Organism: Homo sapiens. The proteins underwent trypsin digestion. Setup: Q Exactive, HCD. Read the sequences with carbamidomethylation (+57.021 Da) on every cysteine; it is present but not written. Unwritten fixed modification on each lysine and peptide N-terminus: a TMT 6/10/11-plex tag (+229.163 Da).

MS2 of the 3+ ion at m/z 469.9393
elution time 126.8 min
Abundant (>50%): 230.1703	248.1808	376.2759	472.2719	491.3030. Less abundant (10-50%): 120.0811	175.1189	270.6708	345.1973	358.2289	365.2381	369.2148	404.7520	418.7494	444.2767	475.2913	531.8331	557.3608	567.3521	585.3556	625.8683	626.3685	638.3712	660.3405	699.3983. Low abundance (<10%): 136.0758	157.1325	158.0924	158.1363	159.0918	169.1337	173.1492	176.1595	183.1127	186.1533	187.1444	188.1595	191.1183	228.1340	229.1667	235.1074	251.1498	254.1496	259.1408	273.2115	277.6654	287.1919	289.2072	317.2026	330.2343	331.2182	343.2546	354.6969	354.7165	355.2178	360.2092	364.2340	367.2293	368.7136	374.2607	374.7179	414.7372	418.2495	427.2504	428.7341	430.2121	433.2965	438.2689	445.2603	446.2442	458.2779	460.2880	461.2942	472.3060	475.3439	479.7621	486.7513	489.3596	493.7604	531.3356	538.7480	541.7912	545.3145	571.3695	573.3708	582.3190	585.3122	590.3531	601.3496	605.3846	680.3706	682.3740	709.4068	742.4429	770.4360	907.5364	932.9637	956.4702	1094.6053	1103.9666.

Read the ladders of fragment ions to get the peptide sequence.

The neutral mass calculated from the precursor m/z 469.9393 and charge 3+ is 1406.796 Da.

Take water plus a proton (19.018) as the start and read the y series from the C-terminus:
y1 376.2759: +357.2581 = K(+229.16)
y2 491.3030: +115.0271 = D
y3 638.3712: +147.0682 = F
y4 709.4068: +71.0356 = A
Subtract the last y ion from the whole peptide (MH+): 698.40 = a stretch that the mass alone does not identify

b-ion series, N-terminus onward, starting at 1.007 (a proton):
b1 287.1919: +286.1846 = G with the terminal +229.16
b2 358.2289: +71.0370 = A
b3 472.2719: +114.0430 = N
b4 585.3556: +113.0837 = L/I
b5 699.3983: +114.0427 = N
b6 770.4360: +71.0377 = A
Remaining mass between the last b ion and MH+ - H2O: 619.36 = a stretch that the mass alone does not identify

This spectrum was matched to GANINAFDK, which has a computed mass of 1406.792 Da. These steps cannot tell L from I.

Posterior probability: 0.99
Labelled peaks: 472.27 is b3 | 376.28 is y1 | 491.30 is y2 | 230.17 is whole tag | 120.08 is imm. F | 638.37 is y3 | 358.23 is b2 | 585.36 is b4 | 699.40 is b5 | 444.28 is a3 | 557.36 is a4 | 287.19 is b1 | 709.41 is y4 | 770.44 is b6 | 330.23 is a2 | 228.13 is internal NI | 742.44 is a6 | 682.37 is b5-NH3